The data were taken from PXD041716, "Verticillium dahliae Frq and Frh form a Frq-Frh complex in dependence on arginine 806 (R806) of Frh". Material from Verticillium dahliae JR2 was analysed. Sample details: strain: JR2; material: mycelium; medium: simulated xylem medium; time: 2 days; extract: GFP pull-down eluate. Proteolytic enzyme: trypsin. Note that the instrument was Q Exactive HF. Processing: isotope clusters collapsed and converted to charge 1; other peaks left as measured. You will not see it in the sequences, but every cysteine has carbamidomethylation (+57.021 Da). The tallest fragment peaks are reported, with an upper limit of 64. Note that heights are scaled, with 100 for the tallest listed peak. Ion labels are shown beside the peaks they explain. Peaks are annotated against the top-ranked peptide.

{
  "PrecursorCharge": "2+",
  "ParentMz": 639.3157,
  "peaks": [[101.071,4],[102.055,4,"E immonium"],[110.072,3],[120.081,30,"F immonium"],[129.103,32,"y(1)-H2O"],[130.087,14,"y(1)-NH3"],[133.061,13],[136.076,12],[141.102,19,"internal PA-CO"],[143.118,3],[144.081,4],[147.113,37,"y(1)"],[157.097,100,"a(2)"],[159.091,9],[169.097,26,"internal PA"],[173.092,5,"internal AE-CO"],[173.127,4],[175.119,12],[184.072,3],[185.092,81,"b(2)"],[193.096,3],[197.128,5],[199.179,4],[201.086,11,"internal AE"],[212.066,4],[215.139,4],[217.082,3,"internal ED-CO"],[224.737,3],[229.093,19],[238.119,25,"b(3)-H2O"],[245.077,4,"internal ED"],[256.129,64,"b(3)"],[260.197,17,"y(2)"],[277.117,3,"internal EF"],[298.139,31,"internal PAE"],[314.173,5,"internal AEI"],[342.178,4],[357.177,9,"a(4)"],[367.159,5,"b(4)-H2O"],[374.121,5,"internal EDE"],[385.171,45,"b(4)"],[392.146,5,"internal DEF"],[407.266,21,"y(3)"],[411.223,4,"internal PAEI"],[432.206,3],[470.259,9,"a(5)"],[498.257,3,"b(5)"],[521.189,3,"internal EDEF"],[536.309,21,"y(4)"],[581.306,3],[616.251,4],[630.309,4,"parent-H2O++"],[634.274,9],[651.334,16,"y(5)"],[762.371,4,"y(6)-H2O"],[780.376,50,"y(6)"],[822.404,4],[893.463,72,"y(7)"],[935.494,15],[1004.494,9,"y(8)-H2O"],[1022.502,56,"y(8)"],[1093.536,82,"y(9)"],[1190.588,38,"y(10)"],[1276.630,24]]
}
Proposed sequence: SPAEIEDEFLK [99%]
Molecular formula: C57H88N12O21 | Theoretical neutral mass: 1276.6187 Da | Precursor mass error: -1.4 ppm | Intensity explained: 85% | Backbone bonds with an ion: 10 of 10 | Residues the ladder does not order: none